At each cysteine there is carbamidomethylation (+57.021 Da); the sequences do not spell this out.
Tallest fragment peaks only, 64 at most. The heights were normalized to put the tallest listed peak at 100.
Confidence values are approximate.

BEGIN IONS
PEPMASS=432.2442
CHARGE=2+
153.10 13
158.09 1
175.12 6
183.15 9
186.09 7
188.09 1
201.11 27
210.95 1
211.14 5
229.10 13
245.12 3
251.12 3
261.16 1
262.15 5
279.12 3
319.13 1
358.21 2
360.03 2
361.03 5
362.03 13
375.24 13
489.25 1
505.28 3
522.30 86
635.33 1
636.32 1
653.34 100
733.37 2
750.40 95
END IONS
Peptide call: LPMFLSR
How sure: almost certain, 99%
Mods: none
Molecular formula: C40H66N10O9S
Precursor mass error: +0.4 ppm
Stretches of unproven order: none
Marked peaks:
- 158.09: y1-NH3+
- 175.12: y1+
- 183.15: a2+
- 201.11: internal PM-CO
- 211.14: b2+
- 229.10: internal PM
- 245.12: y2-NH3+
- 251.12: internal MF-CO
- 261.16: internal FL
- 262.15: y2+
- 279.12: internal MF
- 358.21: y3-NH3+
- 375.24: y3+
- 489.25: b4+
- 505.28: y4-NH3+
- 522.30: y4+
- 635.33: y5-H2O+
- 636.32: y5-NH3+
- 653.34: y5+
- 733.37: y6-NH3+
- 750.40: y6+

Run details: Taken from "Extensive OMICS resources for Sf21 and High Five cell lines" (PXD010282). The study covers Spodoptera frugiperda and Trichoplusia ni. Experimental condition: strain: High Five; material: cells; extract: tryptic peptides, high pH reversed-phase prefractionated; method: MaxQuant Andromeda peak list, HCD FTMS. The digest was prepared with trypsin. The software merged each recognised isotope cluster into one peak at charge 1.